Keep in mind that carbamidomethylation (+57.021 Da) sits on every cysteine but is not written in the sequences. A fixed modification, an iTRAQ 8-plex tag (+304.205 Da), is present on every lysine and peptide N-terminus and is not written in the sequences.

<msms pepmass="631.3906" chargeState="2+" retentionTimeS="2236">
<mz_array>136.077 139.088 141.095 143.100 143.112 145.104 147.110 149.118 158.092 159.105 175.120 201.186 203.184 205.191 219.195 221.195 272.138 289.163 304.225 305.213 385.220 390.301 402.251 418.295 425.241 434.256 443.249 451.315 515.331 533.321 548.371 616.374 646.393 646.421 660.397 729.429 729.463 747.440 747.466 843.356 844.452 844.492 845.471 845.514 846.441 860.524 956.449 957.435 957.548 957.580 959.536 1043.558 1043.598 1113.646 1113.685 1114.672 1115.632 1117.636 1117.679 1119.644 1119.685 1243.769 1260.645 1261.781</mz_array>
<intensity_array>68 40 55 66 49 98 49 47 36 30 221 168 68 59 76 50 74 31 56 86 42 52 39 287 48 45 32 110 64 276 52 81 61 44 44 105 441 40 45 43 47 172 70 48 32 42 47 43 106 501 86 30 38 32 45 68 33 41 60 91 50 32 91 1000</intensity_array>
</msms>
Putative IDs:
  IDLTLLNR: 0.99
Elemental formula: C49[13C]7H100N15[15N]O16; Calculated mass: 1260.7708 Da; Precursor error: -3.3 ppm; Intensity explained: 49%; Bonds covered: 7 of 7; Residues the ladder does not order: none
Fragment annotation: 1261.781: precursor, 729.463: y6, 418.295: b1, 533.321: b2, 175.120: y1, 844.492: y7, 305.213: intact tag, 616.374: y5, 272.138: y2-NH3, 515.331: y4, 390.301: a1, 747.466: b4, 860.524: b5, 385.220: y3-NH3, 402.251: y3, 158.092: y1-NH3, 443.249: internal DLTL, 289.163: y2

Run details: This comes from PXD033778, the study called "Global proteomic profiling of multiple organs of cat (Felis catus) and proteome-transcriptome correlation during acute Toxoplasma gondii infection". Species sampled: Felis catus. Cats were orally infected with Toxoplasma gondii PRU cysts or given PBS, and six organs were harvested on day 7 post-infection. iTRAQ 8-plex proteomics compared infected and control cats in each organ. Sample details: time: 7 days post-infection. The enzyme used for digestion was trypsin. Measurements were performed with TripleTOF 5600 as the instrument.